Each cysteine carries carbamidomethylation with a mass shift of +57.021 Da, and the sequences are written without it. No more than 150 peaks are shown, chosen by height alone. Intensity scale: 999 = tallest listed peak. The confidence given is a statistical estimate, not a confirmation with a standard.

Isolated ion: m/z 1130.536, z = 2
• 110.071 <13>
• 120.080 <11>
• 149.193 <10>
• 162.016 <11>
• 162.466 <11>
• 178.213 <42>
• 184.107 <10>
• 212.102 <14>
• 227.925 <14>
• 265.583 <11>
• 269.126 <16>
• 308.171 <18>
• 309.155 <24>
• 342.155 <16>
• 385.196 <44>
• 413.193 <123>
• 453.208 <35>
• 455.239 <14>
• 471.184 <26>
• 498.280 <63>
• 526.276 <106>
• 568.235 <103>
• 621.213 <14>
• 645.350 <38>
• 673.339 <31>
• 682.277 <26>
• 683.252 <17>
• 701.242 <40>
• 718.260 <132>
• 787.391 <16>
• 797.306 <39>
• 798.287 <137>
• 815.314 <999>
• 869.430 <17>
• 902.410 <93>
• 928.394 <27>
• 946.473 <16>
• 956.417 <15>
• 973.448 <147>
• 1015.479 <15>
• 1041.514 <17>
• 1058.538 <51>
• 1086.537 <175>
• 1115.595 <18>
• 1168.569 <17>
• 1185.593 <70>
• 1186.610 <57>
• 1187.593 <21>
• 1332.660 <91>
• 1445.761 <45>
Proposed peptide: AFGHIFNDALVFLPPNGSDND
Probability: 99%
PTMs: none
Intensity explained: 90%
Bonds covered: 12 of 20
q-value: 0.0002
Precursor neutral mass: 2259.057 Da
Stretches of unproven order: A1-H4, N16-D21
Interpreted peaks:
imm. H	110.071
imm. F	120.080
internal PN-CO	184.107
internal PN	212.102
internal PNG	269.126
internal GHI	308.171
internal PPN	309.155
internal FGH	342.155
a_4+	385.196
b_4+	413.193
internal PPNGS	453.208
internal FGHI	455.239
internal PNGSD	471.184
a_5+	498.280
b_5+	526.276
internal PPNGSD	568.235
y_6+	621.213
a_6+	645.350
b_6+	673.339
y_7-NH3+	701.242
y_7+	718.260
b_7+	787.391
y_8-H2O+	797.306
y_8-NH3+	798.287
y_8+	815.314
b_8+	902.410
y_9+	928.394
b_9-NH3+	956.417
b_9+	973.448
a_10+	1058.538
b_10+	1086.537
b_11-NH3+	1168.569
b_11+	1185.593
b_12+	1332.660
b_13+	1445.761

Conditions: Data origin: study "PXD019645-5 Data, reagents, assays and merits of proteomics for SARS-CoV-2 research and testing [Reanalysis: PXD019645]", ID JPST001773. Digestion: trypsin. Recorded on Orbitrap Fusion Lumos.